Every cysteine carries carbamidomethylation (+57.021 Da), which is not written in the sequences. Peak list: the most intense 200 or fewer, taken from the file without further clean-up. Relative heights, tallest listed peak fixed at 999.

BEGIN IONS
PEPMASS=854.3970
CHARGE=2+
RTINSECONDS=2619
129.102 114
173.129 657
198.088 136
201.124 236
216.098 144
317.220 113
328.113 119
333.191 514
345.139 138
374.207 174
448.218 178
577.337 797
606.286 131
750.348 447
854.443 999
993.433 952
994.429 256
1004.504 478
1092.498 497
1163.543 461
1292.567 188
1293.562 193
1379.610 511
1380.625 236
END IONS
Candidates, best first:
1) TVQSEAVDQSSQDWK - 99%
Mods: none; Chemical formula: C71H110N20O29; Monoisotopic mass: 1706.7748 Da; Error: +2.7 ppm; Share of listed intensity explained: 68%; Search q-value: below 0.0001; From protein: RNA helicase (LOC101251630, A0A3Q7J7Z7); Location: 80-94; Organism: Solanum lycopersicum; Order taken from the database: T1-V2, D8-Q9, S10-Q12, W14-K15
Marked peaks: y2+ 333.19, y3+ 448.22, y6+ 750.35, y8+ 993.43, y9+ 1092.50, y10+ 1163.54, y11+ 1292.57, y12+ 1379.61, b2+ 201.12, y1-H2O+ 129.10, a2+ 173.13, internal-QS-H2O 198.09, internal-QS 216.10, internal-QSE 345.14, y8+ 13C 994.43, y11+ 13C 1293.56, y12+ 13C 1380.63

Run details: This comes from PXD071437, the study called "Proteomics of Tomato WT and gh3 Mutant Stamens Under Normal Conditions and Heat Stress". The sample was sourced from Solanum lycopersicum. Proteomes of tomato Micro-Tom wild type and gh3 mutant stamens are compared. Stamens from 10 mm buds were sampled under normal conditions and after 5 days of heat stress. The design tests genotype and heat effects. Sample details: strain: Micro-Tom; material: stamens from 10 mm floral buds. The digesting enzyme was trypsin. The data come from Q Exactive.